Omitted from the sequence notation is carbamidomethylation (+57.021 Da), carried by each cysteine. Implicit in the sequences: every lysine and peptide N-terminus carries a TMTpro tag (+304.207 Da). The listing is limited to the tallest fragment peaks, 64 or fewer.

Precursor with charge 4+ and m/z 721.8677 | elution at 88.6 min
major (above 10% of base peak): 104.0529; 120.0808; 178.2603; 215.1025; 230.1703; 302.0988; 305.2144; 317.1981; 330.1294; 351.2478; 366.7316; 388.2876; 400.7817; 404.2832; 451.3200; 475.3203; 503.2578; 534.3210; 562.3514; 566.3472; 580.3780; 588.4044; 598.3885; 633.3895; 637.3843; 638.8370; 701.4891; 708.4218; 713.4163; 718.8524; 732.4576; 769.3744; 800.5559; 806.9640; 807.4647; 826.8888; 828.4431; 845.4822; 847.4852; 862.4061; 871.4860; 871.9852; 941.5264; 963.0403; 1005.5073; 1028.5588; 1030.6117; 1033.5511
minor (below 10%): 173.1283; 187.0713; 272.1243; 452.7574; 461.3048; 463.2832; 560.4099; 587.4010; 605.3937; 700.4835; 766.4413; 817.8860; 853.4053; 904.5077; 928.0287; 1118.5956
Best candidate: VAILVDDMADTCGTICHAADK (confidence 0.99)
Modifications: only the fixed ones
Monoisotopic mass: 2883.4426 Da
Explained intensity: 49%
Neutral mass: 2883.442 Da
Peak identities:
Imm-M 104.0529
int AD 187.0713
int VD 215.1025
cleaved tag 305.2144
int VDD 330.1294
b1 404.2832
y1 451.3200
b2 475.3203
y6++ 503.2578
a3 560.4099
y2 566.3472
b3 588.4044
y3 637.3843
y9++ 638.8370
b4 701.4891
y4 708.4218
y10++ 718.8524
y11++ 769.3744
b5 800.5559
y12-H2O++ 817.8860
y12++ 826.8888
y5 845.4822
y13-H2O++ 853.4053
y13++ 862.4061
y6 1005.5073
b7 1030.6117
y7 1118.5956

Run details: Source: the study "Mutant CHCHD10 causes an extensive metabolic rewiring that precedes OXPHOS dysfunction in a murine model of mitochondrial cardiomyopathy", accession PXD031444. Origin (species): Mus musculus. Sample conditions: material: heart. Cleaved with trypsin. Measured on Orbitrap Fusion Lumos (HCD).